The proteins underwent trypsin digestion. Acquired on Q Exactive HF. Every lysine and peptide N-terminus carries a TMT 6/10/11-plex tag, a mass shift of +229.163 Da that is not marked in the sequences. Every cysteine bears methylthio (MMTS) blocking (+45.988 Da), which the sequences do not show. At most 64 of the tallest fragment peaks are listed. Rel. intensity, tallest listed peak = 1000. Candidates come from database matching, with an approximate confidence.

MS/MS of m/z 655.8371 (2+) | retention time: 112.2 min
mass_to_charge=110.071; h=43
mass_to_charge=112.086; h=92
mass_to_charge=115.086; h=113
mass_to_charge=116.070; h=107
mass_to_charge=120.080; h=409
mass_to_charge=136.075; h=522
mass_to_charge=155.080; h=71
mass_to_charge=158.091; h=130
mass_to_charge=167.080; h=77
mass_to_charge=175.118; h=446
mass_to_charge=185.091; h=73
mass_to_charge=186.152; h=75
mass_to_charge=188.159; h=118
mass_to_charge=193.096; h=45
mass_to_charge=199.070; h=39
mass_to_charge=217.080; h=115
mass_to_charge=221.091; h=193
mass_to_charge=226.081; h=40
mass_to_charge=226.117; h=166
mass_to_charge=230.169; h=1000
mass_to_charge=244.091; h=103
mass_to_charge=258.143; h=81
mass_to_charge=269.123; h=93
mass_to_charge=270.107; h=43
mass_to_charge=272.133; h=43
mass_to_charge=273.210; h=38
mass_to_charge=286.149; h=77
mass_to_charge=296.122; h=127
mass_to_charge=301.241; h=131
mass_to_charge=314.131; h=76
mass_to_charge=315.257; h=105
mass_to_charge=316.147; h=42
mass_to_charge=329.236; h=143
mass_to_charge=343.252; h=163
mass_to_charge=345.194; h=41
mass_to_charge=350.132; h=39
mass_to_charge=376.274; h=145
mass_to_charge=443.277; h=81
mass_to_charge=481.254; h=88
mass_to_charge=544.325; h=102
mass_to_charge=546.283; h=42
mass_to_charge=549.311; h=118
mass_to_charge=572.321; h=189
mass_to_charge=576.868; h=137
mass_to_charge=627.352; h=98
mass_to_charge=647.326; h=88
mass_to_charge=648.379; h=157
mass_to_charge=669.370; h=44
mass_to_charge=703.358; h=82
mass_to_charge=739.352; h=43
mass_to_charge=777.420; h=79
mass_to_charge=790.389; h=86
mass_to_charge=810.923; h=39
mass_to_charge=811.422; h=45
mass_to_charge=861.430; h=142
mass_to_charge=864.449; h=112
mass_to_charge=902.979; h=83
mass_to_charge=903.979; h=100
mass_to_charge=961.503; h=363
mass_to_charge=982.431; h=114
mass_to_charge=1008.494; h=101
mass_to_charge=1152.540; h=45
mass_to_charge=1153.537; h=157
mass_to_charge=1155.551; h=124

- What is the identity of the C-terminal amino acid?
  The residue is arginine (R).

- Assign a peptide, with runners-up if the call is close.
  VNEMSAFQR 0.99

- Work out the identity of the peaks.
    175.118 y1
  739.352 y6
  982.431 y8
  329.236 b1
  443.277 b2
  572.321 b3
  703.358 b4
  790.389 b5
  861.430 b6
  1008.494 b7
  158.091 y1-NH3
  286.149 y2-NH3
  301.241 a1
  544.325 a3
  647.326 p-NH3²⁺
  112.086 immonium R-NH3
  120.080 immonium F
  230.169 cleaved tag

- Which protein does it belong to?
  Fatty acid CoA ligase Acsl3 (Acsl3, Q9CZW4, Mus musculus), residues 398 to 406 (not unique: other genes encoding it, 1).

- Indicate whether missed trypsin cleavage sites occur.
  Zero missed sites.

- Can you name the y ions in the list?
  y1, y6 and y8.